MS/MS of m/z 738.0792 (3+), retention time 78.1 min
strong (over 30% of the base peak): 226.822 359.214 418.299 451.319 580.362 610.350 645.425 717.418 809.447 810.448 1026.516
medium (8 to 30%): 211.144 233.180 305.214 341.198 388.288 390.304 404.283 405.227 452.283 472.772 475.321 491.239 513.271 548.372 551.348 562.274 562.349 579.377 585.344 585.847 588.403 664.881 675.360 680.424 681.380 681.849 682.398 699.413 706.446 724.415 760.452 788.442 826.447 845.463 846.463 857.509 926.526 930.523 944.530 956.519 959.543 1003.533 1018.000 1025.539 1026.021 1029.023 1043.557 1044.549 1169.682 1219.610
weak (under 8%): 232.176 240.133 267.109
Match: (tmtpro)-FSAAQFSPLLEHEK(tmtpro)
Confidence: 99%
Mods: a TMTpro tag on the N-terminus and a TMTpro tag on K14; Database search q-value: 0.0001; Observed mass: 2211.216 Da; Order taken from the database: S2-A3, A4-Q5, P8-L9
Identified fragments:
intact tag 305.214
y3++ 359.214
y1 451.319
b1 452.283
y2-H2O 562.349
y2 580.362
y7++ 585.344
y7++ isotope 585.847
b3 610.350
y3-H2O 699.413
y3 717.418
b5 809.447
y4 846.463
b6 956.519
y5 959.543
b7-H2O 1025.539
b7-NH3 1026.516
y7 1169.682
Looks chimeric with: (tmtpro)-VFM(ox)QPASEGTGIIAGGAMR (3+, m/z 738.38): y5 491.239, b2 551.348, y6 562.274, y7 675.360, y8 788.442, b4 826.447, y9 845.463, y11 1003.533, y13 1219.610

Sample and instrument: For digestion, trypsin was used. Instrument: Orbitrap Fusion Lumos.